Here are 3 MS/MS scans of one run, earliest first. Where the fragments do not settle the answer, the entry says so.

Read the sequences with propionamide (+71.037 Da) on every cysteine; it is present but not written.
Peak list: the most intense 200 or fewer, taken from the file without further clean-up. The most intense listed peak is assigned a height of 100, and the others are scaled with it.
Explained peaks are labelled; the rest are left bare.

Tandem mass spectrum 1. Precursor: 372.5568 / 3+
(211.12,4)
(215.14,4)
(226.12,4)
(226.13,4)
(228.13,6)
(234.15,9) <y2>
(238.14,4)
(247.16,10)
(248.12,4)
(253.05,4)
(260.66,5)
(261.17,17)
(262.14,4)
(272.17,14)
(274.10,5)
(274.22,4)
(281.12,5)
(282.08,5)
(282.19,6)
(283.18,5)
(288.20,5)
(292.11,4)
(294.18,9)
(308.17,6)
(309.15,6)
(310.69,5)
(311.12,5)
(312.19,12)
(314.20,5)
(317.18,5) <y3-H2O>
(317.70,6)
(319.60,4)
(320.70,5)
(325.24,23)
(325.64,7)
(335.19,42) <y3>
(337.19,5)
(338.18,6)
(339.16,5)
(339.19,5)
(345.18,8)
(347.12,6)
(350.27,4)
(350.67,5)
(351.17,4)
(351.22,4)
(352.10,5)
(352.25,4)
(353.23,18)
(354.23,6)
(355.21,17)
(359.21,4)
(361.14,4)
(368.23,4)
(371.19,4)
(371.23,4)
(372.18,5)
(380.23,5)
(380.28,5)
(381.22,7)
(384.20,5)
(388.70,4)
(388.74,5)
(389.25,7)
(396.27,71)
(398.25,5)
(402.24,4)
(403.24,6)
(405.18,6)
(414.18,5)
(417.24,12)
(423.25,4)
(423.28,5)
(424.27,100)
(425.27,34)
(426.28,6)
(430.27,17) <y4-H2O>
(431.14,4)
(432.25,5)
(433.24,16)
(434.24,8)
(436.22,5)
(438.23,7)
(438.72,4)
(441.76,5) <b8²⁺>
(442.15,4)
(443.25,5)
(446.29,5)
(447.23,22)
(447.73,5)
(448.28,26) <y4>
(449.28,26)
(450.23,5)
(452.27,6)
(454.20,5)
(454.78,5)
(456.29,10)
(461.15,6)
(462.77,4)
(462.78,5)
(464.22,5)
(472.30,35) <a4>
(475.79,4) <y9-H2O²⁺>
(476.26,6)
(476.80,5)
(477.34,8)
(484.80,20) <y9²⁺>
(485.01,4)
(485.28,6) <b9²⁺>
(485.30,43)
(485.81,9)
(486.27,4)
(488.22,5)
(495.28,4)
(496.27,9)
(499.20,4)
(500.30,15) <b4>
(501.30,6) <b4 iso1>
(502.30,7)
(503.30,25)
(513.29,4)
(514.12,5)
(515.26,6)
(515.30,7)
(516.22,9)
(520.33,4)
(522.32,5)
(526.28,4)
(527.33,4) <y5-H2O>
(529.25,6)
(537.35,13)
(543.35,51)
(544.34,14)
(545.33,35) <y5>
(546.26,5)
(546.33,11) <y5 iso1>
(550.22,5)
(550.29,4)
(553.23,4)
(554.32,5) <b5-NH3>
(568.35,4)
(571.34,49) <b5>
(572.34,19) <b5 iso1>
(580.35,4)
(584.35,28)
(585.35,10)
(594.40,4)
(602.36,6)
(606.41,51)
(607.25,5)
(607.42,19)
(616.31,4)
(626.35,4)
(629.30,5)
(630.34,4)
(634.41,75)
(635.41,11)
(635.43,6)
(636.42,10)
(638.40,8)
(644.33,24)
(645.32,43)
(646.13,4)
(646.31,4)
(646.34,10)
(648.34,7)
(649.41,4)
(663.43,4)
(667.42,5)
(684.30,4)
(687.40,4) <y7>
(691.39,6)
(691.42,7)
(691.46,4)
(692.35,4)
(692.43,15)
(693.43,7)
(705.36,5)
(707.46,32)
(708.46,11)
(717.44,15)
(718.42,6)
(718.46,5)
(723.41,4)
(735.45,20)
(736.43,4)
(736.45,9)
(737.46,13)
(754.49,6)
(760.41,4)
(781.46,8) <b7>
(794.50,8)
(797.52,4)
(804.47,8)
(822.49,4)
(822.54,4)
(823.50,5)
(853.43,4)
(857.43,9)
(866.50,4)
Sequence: FPR[Dimethyl]AAPLTSK
Match confidence: strong
Mods: dimethylation on R3 | Mass error: -1.2 ppm | Bond coverage: 8 of 9 | Precursor neutral mass: 1114.649 Da

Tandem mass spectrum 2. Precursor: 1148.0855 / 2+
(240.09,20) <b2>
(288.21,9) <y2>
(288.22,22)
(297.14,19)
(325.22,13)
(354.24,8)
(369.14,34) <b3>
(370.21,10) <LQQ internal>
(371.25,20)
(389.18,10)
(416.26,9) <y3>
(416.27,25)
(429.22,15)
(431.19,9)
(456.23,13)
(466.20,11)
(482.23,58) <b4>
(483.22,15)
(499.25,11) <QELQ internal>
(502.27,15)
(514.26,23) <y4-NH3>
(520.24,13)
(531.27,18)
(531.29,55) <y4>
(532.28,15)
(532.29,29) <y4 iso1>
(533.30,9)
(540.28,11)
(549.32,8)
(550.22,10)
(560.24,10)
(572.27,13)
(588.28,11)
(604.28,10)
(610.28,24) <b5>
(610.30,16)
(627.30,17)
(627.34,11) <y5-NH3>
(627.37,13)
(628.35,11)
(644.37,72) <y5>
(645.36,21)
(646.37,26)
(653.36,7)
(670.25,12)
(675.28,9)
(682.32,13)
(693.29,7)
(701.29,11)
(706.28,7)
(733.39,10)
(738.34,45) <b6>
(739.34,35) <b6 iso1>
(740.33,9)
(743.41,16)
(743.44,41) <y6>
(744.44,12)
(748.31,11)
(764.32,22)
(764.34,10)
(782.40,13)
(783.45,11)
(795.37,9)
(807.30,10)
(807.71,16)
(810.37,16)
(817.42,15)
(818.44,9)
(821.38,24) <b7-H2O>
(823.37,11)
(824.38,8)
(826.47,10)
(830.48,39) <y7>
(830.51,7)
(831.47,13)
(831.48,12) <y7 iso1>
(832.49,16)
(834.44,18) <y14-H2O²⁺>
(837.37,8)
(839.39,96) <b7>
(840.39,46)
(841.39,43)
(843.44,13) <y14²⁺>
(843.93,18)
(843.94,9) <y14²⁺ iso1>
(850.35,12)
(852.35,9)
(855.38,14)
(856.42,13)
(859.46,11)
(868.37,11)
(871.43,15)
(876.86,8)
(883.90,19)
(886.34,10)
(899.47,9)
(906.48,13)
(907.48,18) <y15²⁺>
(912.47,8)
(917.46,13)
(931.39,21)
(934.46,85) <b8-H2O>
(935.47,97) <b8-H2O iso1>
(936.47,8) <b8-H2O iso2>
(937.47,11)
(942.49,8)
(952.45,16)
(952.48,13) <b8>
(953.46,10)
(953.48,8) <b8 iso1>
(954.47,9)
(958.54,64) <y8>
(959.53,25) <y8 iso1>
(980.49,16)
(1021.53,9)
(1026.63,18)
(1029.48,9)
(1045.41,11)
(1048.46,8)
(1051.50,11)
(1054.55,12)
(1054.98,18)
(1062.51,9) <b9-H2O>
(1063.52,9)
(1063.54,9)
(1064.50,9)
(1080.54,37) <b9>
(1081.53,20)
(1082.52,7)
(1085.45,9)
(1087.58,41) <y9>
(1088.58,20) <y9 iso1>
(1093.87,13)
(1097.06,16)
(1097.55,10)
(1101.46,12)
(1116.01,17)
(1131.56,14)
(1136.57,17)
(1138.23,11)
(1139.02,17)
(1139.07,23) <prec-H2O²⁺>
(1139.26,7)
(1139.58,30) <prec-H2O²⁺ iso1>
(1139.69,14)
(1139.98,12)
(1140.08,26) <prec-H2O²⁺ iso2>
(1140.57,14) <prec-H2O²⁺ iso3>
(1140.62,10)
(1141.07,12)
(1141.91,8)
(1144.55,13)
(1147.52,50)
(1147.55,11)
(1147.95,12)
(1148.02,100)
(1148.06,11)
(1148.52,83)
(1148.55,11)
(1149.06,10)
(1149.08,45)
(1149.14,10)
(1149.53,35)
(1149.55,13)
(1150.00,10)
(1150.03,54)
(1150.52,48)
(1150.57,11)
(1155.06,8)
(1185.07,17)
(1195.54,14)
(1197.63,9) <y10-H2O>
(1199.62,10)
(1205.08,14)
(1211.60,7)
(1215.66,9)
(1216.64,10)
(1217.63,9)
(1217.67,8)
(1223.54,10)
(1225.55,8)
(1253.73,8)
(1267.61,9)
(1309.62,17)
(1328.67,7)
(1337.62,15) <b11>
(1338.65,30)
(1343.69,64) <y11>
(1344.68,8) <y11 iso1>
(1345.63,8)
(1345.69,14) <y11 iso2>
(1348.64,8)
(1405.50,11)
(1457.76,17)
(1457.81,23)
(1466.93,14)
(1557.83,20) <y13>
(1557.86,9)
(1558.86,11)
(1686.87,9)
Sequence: [Glu->pyro-Glu]-EQELQQTLQQEQSVLDQLR
Match confidence: moderate
Precursor neutral mass: 2294.156 Da

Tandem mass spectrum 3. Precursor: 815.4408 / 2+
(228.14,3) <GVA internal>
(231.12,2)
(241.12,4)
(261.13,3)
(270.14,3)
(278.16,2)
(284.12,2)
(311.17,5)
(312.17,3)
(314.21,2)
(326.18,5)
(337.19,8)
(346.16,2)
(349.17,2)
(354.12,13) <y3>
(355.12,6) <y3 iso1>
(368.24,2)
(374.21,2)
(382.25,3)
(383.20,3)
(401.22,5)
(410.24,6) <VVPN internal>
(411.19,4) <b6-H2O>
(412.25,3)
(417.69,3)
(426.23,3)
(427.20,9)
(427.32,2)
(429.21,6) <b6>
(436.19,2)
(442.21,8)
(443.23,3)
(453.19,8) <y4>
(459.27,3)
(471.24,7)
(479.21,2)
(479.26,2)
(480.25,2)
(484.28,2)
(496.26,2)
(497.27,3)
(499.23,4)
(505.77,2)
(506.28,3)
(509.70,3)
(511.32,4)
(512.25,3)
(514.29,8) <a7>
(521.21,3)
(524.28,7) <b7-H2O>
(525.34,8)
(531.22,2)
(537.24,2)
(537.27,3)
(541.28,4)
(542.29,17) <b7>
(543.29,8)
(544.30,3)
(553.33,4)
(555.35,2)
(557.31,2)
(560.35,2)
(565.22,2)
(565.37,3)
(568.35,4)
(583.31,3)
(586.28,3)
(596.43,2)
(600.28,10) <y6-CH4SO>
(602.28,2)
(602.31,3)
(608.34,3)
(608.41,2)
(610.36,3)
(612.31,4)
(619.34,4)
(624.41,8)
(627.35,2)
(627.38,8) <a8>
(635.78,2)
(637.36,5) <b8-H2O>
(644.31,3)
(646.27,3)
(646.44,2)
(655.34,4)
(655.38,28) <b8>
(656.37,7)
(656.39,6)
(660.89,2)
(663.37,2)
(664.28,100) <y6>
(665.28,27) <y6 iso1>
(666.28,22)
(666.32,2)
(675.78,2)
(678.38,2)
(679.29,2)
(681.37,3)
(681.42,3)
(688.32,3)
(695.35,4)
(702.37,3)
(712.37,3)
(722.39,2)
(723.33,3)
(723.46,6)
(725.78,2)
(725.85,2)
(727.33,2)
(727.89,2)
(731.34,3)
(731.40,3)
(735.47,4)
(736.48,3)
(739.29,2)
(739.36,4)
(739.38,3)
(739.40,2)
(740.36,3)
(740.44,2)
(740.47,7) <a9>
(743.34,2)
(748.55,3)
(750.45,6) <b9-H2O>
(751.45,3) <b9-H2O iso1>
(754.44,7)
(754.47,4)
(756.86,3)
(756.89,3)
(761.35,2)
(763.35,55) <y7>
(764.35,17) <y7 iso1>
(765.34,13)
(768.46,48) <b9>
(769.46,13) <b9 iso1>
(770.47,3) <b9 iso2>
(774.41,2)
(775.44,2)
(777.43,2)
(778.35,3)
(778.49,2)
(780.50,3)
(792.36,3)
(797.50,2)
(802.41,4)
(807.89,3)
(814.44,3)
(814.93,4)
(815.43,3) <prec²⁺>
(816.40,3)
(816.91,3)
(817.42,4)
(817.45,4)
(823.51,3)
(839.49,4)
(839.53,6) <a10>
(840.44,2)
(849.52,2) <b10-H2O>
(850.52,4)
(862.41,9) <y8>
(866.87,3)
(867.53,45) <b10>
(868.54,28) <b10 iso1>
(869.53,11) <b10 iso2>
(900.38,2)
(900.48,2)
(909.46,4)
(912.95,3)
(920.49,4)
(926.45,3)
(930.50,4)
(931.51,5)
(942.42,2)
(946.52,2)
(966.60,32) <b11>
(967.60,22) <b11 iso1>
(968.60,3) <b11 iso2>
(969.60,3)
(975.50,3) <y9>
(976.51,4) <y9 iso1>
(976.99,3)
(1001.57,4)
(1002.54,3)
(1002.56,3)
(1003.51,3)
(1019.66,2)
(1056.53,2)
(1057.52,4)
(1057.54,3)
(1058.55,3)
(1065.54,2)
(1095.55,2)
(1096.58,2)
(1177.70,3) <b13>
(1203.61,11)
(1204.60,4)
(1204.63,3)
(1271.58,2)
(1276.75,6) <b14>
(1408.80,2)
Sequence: SGVAGGILLVVPNVM[Oxidation]GM
Match confidence: strong
Mods: oxidation on M15 | Mass error: +2.5 ppm | Bond coverage: 8 of 16 | Precursor neutral mass: 1628.867 Da

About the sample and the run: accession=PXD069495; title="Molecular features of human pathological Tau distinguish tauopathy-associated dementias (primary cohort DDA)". The sample was obtained from Homo sapiens. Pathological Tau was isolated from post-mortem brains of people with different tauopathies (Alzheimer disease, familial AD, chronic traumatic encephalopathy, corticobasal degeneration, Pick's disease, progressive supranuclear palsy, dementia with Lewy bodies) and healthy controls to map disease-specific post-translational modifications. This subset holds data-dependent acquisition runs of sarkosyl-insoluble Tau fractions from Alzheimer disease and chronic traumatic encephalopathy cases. The sample: material: cerebral cortex; clinical group: chronic traumatic encephalopathy; extract: sarkosyl-insoluble fraction. The proteins had been digested by trypsin. The mass spectrometer used for acquisition was timsTOF Pro.